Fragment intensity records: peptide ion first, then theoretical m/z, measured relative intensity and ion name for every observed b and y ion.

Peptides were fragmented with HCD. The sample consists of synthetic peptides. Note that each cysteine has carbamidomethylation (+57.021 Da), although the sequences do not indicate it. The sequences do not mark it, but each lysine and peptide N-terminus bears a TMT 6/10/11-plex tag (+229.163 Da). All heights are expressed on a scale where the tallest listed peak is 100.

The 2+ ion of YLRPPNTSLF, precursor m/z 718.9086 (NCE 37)
166.0863 -> I=25 (y1)
279.1703 -> I=20 (y2)
393.2336 -> I=48 (b1)
485.7872 -> I=15 (b6(2+))
506.3176 -> I=38 (b2)
536.3110 -> I=18 (b7(2+))
579.8271 -> I=73 (b8(2+))
636.3691 -> I=35 (b9(2+))
662.4187 -> I=35 (b3)
678.3457 -> I=10 (y6)
775.3985 -> I=100 (y7)
931.4996 -> I=18 (y8)
970.5671 -> I=10 (b6)
1044.5836 -> I=48 (y9)
1158.6469 -> I=18 (b8)

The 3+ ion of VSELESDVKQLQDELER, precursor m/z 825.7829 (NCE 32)
175.1190 -> I=27 (y1)
304.1616 -> I=3 (y2)
329.2386 -> I=21 (b1)
416.2707 -> I=4 (b2)
417.2456 -> I=13 (y3)
545.3132 -> I=11 (b3)
546.2882 -> I=43 (y4)
658.3973 -> I=7 (b4)
661.3151 -> I=5 (y5)
694.3907 -> I=8 (y9(2+))
723.4162 -> I=21 (b9(2+))
743.9250 -> I=100 (y10(2+))
787.4399 -> I=34 (b5)
789.3737 -> I=5 (y6)
801.4385 -> I=5 (y11(2+))
843.9875 -> I=16 (b11(2+))
844.9545 -> I=21 (y12(2+))
874.4719 -> I=2 (b6)
902.4578 -> I=7 (y7)
908.0168 -> I=10 (b12(2+))
909.4758 -> I=5 (y13(2+))
965.5303 -> I=46 (b13(2+))
966.0178 -> I=37 (y14(2+))
989.4989 -> I=34 (b7)
1030.0516 -> I=14 (b14(2+))
1030.5391 -> I=17 (y15(2+))
1074.0551 -> I=23 (y16(2+))
1086.5936 -> I=4 (b15(2+))
1088.5673 -> I=2 (b8)
1151.1150 -> I=20 (b16(2+))

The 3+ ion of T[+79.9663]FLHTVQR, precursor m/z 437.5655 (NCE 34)
175.1190 -> I=25 (y1)
303.1775 -> I=14 (y2)
320.6799 -> I=24 (y5(2+))
377.2219 -> I=2 (y6(2+))
402.2459 -> I=39 (y3)
404.7014 -> I=3 (b4(2+))
411.1842 -> I=11 (b1)
455.2253 -> I=1 (b5(2+))
503.2936 -> I=100 (y4)
558.2526 -> I=7 (b2)
640.3525 -> I=24 (y5)
671.3367 -> I=13 (b3)
753.4366 -> I=1 (y6)

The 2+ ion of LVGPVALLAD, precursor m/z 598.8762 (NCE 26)
205.0819 -> I=6 (y2)
318.1660 -> I=5 (y3)
431.2500 -> I=1 (y4)
442.3227 -> I=2 (b2)
499.3441 -> I=2 (b3)
695.4653 -> I=15 (b5)
766.5024 -> I=100 (b6)
879.5865 -> I=90 (b7)
992.6706 -> I=10 (b8)

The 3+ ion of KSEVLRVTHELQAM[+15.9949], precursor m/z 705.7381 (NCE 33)
166.0532 -> I=100 (y1)
237.0903 -> I=89 (y2)
294.2177 -> I=9 (b1(2+))
365.1489 -> I=7 (y3)
402.2550 -> I=16 (b3(2+))
451.7892 -> I=7 (b4(2+))
478.2330 -> I=4 (y4)
508.3312 -> I=4 (b5(2+))
586.3818 -> I=9 (b6(2+))
587.4281 -> I=13 (b1)
686.4398 -> I=67 (b8(2+))
754.9693 -> I=31 (b9(2+))
803.5027 -> I=9 (b3)
819.4906 -> I=96 (b10(2+))
876.0327 -> I=69 (b11(2+))
940.0619 -> I=64 (b12(2+))
975.5804 -> I=13 (b13(2+))

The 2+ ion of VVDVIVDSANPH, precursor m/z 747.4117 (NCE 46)
156.0768 -> I=76 (y1)
253.1295 -> I=34 (y2)
329.2386 -> I=33 (b1)
428.3070 -> I=13 (b2)
543.3340 -> I=100 (b3)
642.4024 -> I=51 (b4)
755.4865 -> I=27 (b5)
854.5549 -> I=3 (b6)
969.5818 -> I=6 (b7)
1056.6139 -> I=1 (b8)

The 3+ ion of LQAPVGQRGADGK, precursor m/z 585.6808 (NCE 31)
343.2543 -> I=15 (b1)
376.2757 -> I=3 (y1)
433.2972 -> I=56 (y2)
471.3128 -> I=6 (b2)
540.3298 -> I=15 (b8(2+))
542.3500 -> I=15 (b3)
548.3242 -> I=9 (y3)
607.3462 -> I=9 (y10(2+))
642.8647 -> I=9 (y11(2+))
661.8726 -> I=100 (b11(2+))
676.3827 -> I=15 (y5)
706.8940 -> I=26 (y12(2+))
738.4711 -> I=9 (b5)

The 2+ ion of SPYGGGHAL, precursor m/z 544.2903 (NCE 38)
132.1019 -> I=3 (y1)
203.1390 -> I=4 (y2)
317.2022 -> I=16 (b1)
340.1979 -> I=6 (y3)
397.2194 -> I=2 (y4)
443.2245 -> I=49 (b7(2+))
478.7430 -> I=11 (b8(2+))
511.2623 -> I=3 (y6)
577.3184 -> I=5 (b3)
634.3398 -> I=6 (b4)
691.3613 -> I=15 (b5)
748.3827 -> I=100 (b6)
771.3784 -> I=3 (y8)
885.4417 -> I=1 (b7)